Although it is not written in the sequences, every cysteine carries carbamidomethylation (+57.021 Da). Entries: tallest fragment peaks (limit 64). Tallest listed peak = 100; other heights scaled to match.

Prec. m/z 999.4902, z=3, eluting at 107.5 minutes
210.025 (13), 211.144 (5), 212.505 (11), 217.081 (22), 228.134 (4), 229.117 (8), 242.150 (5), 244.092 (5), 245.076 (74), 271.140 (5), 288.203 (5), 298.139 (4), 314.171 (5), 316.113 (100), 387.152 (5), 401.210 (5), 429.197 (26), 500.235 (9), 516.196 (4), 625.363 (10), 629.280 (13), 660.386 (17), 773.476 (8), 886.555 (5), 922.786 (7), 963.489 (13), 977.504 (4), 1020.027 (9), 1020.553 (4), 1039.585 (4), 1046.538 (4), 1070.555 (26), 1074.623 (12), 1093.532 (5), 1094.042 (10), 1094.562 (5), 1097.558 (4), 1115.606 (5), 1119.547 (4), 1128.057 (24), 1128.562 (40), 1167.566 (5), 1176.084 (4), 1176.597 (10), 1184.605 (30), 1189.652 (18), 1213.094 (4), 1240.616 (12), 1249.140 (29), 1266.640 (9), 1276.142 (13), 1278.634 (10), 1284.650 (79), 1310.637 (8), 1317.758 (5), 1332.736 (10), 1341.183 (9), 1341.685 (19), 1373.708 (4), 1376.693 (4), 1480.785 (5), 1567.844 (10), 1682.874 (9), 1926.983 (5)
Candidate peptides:
- DEAIAELDTLNEDSYKDSTLIMQLLR: high
PTMs: none; Precursor mass error: -6.9 ppm; Explained intensity: 79%; Backbone bonds with an ion: 18 of 25; Organism: Homo sapiens; Precursor neutral mass: 2995.449 Da; Order taken from the database: D1-E2, N11-E12, S14-Y15, S18-T19, M22-L24, L25-R26
Identified fragments: 217.081: a(2), 228.134: int. LN, 229.117: int. LD, 242.150: int. QL, 244.092: int. NE, 245.076: b(2), 288.203: y(2), 314.171: int. EAI, 316.113: b(3), 429.197: b(4), 500.235: b(5), 629.280: b(6), 660.386: y(5), 773.476: y(6), 886.555: y(7), 963.489: y(16) 2+, 1020.027: y(17) 2+, 1070.555: y(18) 2+, 1074.623: y(9), 1119.547: y(19)-NH3 2+, 1128.057: y(19) 2+, 1128.562: y(19) 2+ 13C, 1167.566: b(11)-H2O, 1176.084: y(20)-NH3 2+, 1184.605: y(20) 2+, 1189.652: y(10), 1240.616: y(21)-NH3 2+, 1249.140: y(21) 2+, 1276.142: y(22)-NH3 2+, 1284.650: y(22) 2+, 1317.758: y(11), 1341.183: y(23) 2+, 1341.685: y(23) 2+ 13C, 1376.693: y(24) 2+, 1567.844: y(13), 1682.874: y(14)

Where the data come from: Organism: Homo sapiens. Sample details: material: lung tissue; clinical group: adjacent non-malignant lung tissue; method: nanoLC-MS/MS, Q Exactive Plus, data-dependent, label-free. Fragmentation used: HCD.